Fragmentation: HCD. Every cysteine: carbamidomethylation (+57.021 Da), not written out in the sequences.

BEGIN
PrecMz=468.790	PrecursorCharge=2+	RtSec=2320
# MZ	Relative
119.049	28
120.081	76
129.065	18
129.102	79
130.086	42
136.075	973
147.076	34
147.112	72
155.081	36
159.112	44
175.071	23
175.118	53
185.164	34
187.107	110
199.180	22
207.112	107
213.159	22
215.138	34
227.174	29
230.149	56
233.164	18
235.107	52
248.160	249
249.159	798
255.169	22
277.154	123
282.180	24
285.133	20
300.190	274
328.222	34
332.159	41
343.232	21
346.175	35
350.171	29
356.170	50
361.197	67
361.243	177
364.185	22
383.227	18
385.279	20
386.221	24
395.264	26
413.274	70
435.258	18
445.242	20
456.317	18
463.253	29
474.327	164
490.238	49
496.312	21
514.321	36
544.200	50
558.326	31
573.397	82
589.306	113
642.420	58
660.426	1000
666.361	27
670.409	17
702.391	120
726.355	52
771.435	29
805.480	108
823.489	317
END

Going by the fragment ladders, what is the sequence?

With m/z 468.790 and charge 2+, the precursor has a neutral mass of 935.565 Da.

Reading the y ions from the C-terminus, with water plus a proton (19.018) as the start:
y1 147.112: +128.094 = K
y2 248.160: +101.048 = T
y3 361.243: +113.083 = L/I
y4 474.327: +113.084 = L/I
y5 573.397: +99.070 = V
y6 660.426: +87.029 = S
y7 823.489: +163.063 = Y
Step from the last y ion to MH+: 113.08 = L/I

From a start of one proton (1.007), the b ions read from the N-terminal end:
b2 277.154: +276.147 = a gap that fits L/I + Y (order open)
b3 364.185: +87.031 = S
b4 463.253: +99.068 = V

The matched sequence, LYSVLLTK, has a theoretical mass of 935.569 Da. Caveat: nothing in these steps tells L from I.

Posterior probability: 0.99
Interpreted peaks:
y1-18: 129.102
y1-17: 130.086
imm(Y): 136.075
y1: 147.112
internal-SV-28: 159.112
internal-VL-28: 185.164
internal-SV: 187.107
internal-LL-28: 199.180
internal-VL: 213.159
internal-LT: 215.138
internal-LL: 227.174
y2-18: 230.149
y2: 248.160
a2: 249.159
b2: 277.154
internal-SVL-18: 282.180
internal-SVL: 300.190
internal-LLT: 328.222
internal-YSV-18: 332.159
y3-18: 343.232
b3-18: 346.175
internal-YSV: 350.171
y3: 361.243
b3: 364.185
internal-SVLL: 413.274
a4: 435.258
b4-18: 445.242
y4-18: 456.317
b4: 463.253
y4: 474.327
b5-18: 558.326
y5: 573.397
y6-18: 642.420
y6: 660.426
y7-18: 805.480
y7: 823.489